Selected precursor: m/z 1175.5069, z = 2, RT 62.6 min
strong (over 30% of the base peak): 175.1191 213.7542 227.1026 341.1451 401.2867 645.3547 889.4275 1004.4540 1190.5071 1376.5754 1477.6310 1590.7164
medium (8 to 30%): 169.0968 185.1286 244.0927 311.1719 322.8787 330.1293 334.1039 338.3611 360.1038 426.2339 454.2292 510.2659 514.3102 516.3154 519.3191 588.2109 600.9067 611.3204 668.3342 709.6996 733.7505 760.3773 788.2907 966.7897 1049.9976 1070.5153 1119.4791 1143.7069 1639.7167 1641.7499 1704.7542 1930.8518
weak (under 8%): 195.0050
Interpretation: SSSGTPENITGEADDEDEDIIR
Probability: 99%
Mass error: -4.2 ppm; Cleavages seen: 14 of 21; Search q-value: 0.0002; Protein match: Uncharacterized protein YLR257W (YLR257W, Q06146); Neutral mass: 2348.999 Da
Peak annotations:
175.1191: y1 +R
401.2867: y3 +II
516.3154: y4 +D
645.3547: y5 +E
760.3773: y6 +D
889.4275: y7 +E
1004.4540: y8 +D
1119.4791: y9 +D
1190.5071: y10 +A
1376.5754: y12 +GE
1477.6310: y13 +T
1590.7164: y14 +I
1704.7542: y15 +N
1930.8518: y17 +PE
244.0927: b3-H2O
227.1026: internal PE
341.1451: internal PEN
360.1038: internal DDE
454.2292: internal PENI

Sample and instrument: Taxon: Saccharomyces cerevisiae. Sample conditions: medium: YPD. Protease used: trypsin. The mass spectrometer used for acquisition was Q Exactive HF.